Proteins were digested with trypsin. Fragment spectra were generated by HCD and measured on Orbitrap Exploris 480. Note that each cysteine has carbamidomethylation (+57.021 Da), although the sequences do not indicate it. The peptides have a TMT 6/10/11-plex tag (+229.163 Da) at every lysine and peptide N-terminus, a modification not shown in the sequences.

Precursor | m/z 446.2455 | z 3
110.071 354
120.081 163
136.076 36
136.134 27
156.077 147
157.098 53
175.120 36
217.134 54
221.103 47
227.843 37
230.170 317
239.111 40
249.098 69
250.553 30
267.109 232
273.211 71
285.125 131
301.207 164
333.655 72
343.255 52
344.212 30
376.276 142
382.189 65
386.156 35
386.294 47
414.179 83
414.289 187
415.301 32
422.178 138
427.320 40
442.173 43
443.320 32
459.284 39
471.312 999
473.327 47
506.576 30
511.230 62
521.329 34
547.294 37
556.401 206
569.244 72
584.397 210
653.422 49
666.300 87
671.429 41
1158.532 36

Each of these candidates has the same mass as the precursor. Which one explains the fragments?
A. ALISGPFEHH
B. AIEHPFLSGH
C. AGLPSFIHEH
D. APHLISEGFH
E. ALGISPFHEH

Option E.

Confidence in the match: high, 99%
Identified fragments: 156.077 = y1 | 422.178 = y3 | 569.244 = y4 | 285.125 = y4++ | 666.300 = y5 | 333.655 = y5++ | 301.207 = b1 | 414.289 = b2 | 471.312 = b3 | 584.397 = b4 | 671.429 = b5 | 267.109 = y2-H2O | 653.422 = b5-H2O | 273.211 = a1 | 386.294 = a2 | 443.320 = a3 | 556.401 = a4 | 382.189 = internal-PFH | 414.179 = internal-FHE | 511.230 = internal-PFHE | 110.071 = H immonium | 120.081 = F immonium | 230.170 = cleaved tag